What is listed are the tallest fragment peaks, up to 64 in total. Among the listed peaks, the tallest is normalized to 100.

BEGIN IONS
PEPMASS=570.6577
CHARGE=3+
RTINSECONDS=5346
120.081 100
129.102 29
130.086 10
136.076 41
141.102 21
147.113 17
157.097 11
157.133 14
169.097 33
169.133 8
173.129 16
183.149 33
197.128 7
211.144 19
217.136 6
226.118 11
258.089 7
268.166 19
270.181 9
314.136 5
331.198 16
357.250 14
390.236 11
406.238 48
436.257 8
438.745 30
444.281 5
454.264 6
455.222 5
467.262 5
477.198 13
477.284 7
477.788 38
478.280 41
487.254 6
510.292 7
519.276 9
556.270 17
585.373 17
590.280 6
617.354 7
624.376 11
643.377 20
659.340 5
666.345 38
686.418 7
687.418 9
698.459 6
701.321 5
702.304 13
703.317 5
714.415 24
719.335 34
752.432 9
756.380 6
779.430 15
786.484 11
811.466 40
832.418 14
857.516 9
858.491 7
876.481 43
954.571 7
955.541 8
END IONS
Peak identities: 120.081 is immonium F | 129.102 is y1-H2O | 130.086 is y1-NH3 | 147.113 is y1 | 169.133 is a2 | 197.128 is b2 | 226.118 is internal PAG | 268.166 is internal PVA | 357.250 is y3 | 406.238 is y8++ | 436.257 is b5-H2O | 454.264 is b5 | 455.222 is internal PAGQT | 624.376 is b7 | 643.377 is y6 | 714.415 is y7 | 752.432 is b9 | 811.466 is y8
Call: VPVASVAAGFPAGQTPLK
Certainty: 99%
Alternative assignments: none
Modified residues: none
Explained intensity: 36%
Protein match: Deoxyribose-phosphate aldolase (NEMVEDRAFT_v1g235129, A7S9A2)
Position in protein: 123-140
Organism: Nematostella vectensis
Observed mass: 1708.951 Da
Stretches of unproven order: V1-P2, V3-S5, V6-A7, A8-G9, G13-T15, P16-L17
Likely co-fragmented peptide: KNPSEYLPLFETAAK (3+), giving 390.236 is y4 | 519.276 is y5 | 556.270 is b5 | 666.345 is y6 | 719.335 is b6 | 779.430 is y7 | 832.418 is b7 | 876.481 is y8

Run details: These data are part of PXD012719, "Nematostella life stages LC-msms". Source organism: Nematostella vectensis. Protein cleavage by trypsin. How were the spectra acquired? On Q Exactive, using HCD.